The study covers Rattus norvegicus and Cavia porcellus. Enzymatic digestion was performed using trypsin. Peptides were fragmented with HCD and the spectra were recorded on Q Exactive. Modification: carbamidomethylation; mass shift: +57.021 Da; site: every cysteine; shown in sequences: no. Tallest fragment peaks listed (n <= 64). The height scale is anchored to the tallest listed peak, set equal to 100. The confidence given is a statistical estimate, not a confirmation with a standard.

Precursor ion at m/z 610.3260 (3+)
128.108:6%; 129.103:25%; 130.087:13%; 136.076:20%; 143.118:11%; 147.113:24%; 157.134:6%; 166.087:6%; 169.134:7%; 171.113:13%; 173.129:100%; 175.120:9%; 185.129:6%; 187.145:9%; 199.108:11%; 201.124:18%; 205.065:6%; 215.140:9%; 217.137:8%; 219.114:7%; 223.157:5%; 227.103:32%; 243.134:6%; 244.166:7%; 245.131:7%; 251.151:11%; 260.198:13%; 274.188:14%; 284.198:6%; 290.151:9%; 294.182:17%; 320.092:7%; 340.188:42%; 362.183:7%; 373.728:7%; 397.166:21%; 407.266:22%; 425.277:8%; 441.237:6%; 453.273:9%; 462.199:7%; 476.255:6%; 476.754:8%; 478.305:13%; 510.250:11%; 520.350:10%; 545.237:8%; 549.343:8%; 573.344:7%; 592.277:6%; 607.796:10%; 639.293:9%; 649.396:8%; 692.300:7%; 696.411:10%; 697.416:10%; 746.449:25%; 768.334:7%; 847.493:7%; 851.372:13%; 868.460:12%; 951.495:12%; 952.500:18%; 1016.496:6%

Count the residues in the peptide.
Residues: 15.

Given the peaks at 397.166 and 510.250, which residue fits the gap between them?
With a residue mass of 113.084, leucine or isoleucine (L/I) matches the gap of 113.084.

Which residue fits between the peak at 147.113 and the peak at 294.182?
The gap is 147.069, which matches phenylalanine (F), residue mass 147.068.

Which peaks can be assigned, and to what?
129.103: y1-18, 130.087: y1-17, 147.113: y1, 294.182: y2, 340.188: int(PEL), 373.728: y6^2, 397.166: b3, 407.266: y3, 441.237: int(LTPE), 453.273: int(PELI), 510.250: b4, 520.350: y4, 639.293: b5, 649.396: y5, 746.449: y6, 768.334: b6, 847.493: y7, 851.372: b7-18

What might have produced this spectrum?
MQHLEETLTPELIFK (high, 99%)

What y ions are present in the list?
y1, y2, y3, y4, y5, y6 and y7.

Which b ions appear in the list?
b3, b4, b5 and b6.

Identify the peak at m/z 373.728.
m/z 373.728 = y6^2; the last 6 residues (PELIFK), charge 2+.

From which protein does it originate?
Alpha-1-antiproteinase S (P22325, Cavia porcellus), residues 271 to 285; it is shared, with other genes numbering 2.